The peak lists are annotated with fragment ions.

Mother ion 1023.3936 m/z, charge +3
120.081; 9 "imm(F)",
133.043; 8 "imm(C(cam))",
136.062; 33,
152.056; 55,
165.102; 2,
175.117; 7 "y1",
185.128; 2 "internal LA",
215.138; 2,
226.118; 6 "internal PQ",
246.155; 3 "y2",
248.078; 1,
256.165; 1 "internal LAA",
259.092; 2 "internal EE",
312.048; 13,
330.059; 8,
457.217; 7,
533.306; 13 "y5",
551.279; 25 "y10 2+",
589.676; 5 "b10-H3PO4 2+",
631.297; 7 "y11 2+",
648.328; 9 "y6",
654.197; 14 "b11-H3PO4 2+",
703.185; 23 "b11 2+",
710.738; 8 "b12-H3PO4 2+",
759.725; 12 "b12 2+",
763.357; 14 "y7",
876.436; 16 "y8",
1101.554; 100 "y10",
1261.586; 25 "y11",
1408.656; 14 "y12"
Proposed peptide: AMDNHS(ph)DS(ph)EEELAAFC(cam)PQLDDSTVAR
Certainty: fairly high
Modifications: phosphorylation on S6, phosphorylation on S8 and carbamidomethylation on C16 | Error: -0.8 ppm | Backbone bonds with an ion: 11 of 25 | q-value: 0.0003 | From protein: Reticulophagy regulator 3 (RETREG3, Q86VR2) | Species: Homo sapiens | Precursor neutral mass: 3067.159 Da | Residues whose order the peaks leave open: A1-E11, P17-Q18, S22-V24

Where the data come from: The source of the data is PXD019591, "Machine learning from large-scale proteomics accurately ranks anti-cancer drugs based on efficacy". In terms of species, the sample is from Homo sapiens. The sample: material: cancer cell line. Digested with trypsin. Source instrument: Q Exactive Plus.